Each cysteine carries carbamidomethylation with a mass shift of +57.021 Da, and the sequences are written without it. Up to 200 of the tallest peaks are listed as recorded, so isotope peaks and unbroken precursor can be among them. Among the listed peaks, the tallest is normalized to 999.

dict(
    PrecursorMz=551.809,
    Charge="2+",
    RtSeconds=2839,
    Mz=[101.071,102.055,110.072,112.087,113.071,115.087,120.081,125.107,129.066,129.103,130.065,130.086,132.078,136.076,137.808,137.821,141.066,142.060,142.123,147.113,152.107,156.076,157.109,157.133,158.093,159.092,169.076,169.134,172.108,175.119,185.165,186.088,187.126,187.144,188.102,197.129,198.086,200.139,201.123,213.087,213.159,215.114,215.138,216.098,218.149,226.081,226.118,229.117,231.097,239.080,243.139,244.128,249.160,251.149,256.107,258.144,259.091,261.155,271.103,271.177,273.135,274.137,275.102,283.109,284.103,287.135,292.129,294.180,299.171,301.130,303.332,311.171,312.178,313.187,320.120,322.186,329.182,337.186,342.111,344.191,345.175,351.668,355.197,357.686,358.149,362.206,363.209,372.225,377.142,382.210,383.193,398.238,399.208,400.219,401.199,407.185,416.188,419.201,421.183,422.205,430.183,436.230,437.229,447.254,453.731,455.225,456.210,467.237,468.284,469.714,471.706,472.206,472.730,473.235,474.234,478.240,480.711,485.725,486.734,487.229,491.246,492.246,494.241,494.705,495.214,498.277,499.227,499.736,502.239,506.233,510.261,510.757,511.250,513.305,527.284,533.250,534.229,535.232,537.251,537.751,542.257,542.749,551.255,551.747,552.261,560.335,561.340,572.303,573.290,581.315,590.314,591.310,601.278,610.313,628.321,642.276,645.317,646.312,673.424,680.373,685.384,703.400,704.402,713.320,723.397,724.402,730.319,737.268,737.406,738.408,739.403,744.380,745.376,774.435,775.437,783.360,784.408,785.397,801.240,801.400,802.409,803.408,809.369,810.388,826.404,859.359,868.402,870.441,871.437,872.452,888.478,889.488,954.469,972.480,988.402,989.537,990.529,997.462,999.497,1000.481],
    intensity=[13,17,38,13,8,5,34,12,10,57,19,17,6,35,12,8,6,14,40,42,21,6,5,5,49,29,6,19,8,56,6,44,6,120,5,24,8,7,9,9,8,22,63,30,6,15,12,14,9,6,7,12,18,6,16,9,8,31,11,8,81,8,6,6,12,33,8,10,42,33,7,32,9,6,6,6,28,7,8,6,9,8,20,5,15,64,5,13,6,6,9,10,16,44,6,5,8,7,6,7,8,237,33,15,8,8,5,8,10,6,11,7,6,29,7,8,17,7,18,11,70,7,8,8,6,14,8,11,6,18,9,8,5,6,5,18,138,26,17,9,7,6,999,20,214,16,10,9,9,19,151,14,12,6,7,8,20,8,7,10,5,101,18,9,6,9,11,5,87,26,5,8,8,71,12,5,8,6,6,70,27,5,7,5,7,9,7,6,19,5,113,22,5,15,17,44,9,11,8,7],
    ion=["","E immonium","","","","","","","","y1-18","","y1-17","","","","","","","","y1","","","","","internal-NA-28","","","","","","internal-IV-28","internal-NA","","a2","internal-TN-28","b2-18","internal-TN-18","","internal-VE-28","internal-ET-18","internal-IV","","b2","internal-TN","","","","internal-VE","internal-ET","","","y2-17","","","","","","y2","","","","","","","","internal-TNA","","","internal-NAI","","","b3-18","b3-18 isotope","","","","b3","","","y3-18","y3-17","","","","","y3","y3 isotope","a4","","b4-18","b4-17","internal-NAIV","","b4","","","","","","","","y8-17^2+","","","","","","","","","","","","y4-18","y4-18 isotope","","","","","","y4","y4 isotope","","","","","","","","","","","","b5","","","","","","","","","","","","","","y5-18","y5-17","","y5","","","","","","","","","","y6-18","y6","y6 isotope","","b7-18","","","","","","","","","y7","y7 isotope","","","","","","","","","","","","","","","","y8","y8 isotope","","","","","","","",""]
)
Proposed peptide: LTNAIVETNK
Est. probability: 99%
Calculated monoisotopic mass: 1101.6030 Da
Explained intensity: 35%
Backbone bonds with an ion: 8 of 9
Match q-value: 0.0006
Cleavage: one end was not made by the enzyme

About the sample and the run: Digestion was done with trypsin. These are HCD spectra.